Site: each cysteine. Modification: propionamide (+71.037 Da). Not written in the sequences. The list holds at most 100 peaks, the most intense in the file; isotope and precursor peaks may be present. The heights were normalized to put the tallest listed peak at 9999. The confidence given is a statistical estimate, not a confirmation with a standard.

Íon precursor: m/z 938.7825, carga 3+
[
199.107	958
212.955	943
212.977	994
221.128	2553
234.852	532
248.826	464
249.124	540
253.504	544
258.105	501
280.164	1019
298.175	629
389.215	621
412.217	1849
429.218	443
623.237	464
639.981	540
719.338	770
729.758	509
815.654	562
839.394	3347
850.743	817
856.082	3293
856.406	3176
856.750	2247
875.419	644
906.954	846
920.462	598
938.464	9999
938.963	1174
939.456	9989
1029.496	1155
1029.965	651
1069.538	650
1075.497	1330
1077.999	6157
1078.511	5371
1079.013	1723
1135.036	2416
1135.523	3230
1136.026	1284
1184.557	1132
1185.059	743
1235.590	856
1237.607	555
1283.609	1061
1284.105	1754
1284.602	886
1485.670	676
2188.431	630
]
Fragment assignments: a2 221.128 | b2 249.124 | AEG internal 258.105 | PTV-H2O internal 280.164 | PTV internal 298.175 | y3 389.215 | PTVN internal 412.217 | b4-H2O 429.218 | y8 875.419 | y19(2+) 1029.496 | y10 1075.497 | y20(2+) 1077.999 | y21(2+) 1135.036 | y22(2+) 1184.557 | y22(2+)+i 1185.059 | y24(2+) 1283.609 | y24(2+)+i 1284.105 | y24(2+)+2i 1284.602 | y13 1485.670
Proposed sequence: TFPTVNPSTGDVICHVAEGDKADVDR, probability 90%
Molecular formula: C119H188N34O43S | Calculated monoisotopic mass: 2813.3290 Da | Intensity explained: 31% | Backbone bonds with an ion: 9 of 25 | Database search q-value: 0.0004 | Protein: Aldehyde dehydrogenase, mitochondrial (ALDH2, P20000) | Species: Bos taurus | Order not shown by the fragments: T1-F2, P3-T4, S8-I13, C14-V16, A17-E18, G19-D23, V24-R26

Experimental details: This sample is of Bos taurus origin. Sample details: strain: German Holstein; material: kidney cortex and medulla; medium: total mixed ration, 15% crude protein. Enzyme used for proteolysis: trypsin. Mass spectrometer: Q Exactive HF.